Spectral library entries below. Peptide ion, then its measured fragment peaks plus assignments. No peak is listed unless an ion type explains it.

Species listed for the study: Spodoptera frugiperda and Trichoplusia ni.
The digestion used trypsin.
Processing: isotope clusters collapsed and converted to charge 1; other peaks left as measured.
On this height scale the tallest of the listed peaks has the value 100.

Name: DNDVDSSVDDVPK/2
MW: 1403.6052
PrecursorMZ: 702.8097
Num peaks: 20
129.102 21 y1-H2O
130.086 10 y1-NH3
147.113 22 y1
202.082 10 a2
212.067 14 b2-H2O
213.050 15 b2-NH3
226.155 17 y2-H2O
230.077 59 b2
244.165 100 y2
327.093 11 b3-H2O
328.077 32 b3-NH3
330.130 13 internal-DVD
343.234 15 y3
345.104 100 b3
389.167 7 internal-VDSS
417.162 10 internal-DVDS
458.261 8 y4
759.387 7 y7
846.419 14 y8
961.447 29 y9
Confidence: very high

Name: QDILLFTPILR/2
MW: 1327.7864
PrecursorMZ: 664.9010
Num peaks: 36
120.081 9 immonium F
158.092 3 y1-NH3
175.119 31 y1
183.149 7 internal-PI-CO
199.180 11 internal-IL-CO
201.123 4 internal-DI-CO
211.144 8 internal-PI
216.098 12 a2
226.082 47 b2-H2O
227.066 17 b2-NH3
227.175 11 internal-IL
229.119 7 internal-DI
244.093 75 b2
271.176 8 y2-NH3
288.203 4 y2
324.228 5 internal-PIL
329.182 7 a3
339.166 25 b3-H2O
340.148 17 b3-NH3
342.201 7 internal-DIL
357.176 60 b3
452.250 11 b4-H2O
453.234 14 b4-NH3
470.260 8 b4
481.313 18 y4-NH3
498.340 30 y4
565.330 6 b5-H2O
582.359 4 y5-NH3
599.387 33 y5
655.895 4 precursor-H2O^2
728.441 8 y6-H2O
746.455 100 y6
859.539 92 y7
972.623 66 y8
1085.708 23 y9
1200.734 7 y10
Confidence: very high

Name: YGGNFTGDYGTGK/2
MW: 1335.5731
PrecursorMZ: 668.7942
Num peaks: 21
120.081 29 immonium F
129.102 29 y1-H2O
130.086 12 y1-NH3
136.076 100 immonium Y
147.113 25 y1
186.124 11 y2-H2O
193.097 9 a2
204.134 14 y2
221.092 23 b2
229.094 7 internal-GGN
278.113 9 b3
305.182 12 y3
344.194 5 y4-H2O
362.204 17 y4
392.156 5 b4
525.268 26 y5
640.289 5 y6
697.314 23 y7
798.362 28 y8
945.434 11 y9
1173.520 8 y12
Confidence: very high

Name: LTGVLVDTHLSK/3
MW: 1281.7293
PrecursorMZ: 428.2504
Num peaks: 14
110.072 100 immonium H
129.102 83 y1-H2O
130.086 28 y1-NH3
147.113 41 y1
187.144 42 a2
197.128 12 b2-H2O
215.139 16 b2
258.144 24 internal-TGV
354.141 16 internal-DTH
467.227 14 internal-DTHL
585.336 36 y5
700.360 35 y6
799.428 36 y7
912.514 19 y8
Confidence: very high